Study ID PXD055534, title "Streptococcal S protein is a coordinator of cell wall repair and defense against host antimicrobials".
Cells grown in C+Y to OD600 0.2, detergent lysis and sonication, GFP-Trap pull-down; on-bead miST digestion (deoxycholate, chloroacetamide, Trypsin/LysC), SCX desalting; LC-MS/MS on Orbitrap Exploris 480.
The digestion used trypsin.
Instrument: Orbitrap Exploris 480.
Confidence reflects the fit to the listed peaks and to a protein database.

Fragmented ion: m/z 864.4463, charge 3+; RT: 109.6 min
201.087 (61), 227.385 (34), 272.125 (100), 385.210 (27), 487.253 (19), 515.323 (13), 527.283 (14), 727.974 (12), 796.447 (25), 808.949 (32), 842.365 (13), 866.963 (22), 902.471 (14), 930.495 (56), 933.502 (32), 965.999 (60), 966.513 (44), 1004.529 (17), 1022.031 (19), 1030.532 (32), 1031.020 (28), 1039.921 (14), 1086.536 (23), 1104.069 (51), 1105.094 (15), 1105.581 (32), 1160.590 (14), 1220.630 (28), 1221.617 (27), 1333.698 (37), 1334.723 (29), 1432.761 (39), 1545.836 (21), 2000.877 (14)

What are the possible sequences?
1. AEALFEAGADAIVIDTAHGHSAGVLR: confident, 99%

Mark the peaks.
201.087 = b2, 272.125 = b3, 385.210 = b4, 515.323 = y5, 796.447 = y8, 808.949 = y16 2+, 930.495 = y19 2+, 933.502 = y9, 965.999 = y20 2+, 1004.529 = y10, 1022.031 = y21-NH3 2+, 1030.532 = y21 2+, 1104.069 = y22 2+, 1105.581 = y11, 1160.590 = y23 2+, 1220.630 = y12, 1333.698 = y13, 1432.761 = y14, 1545.836 = y15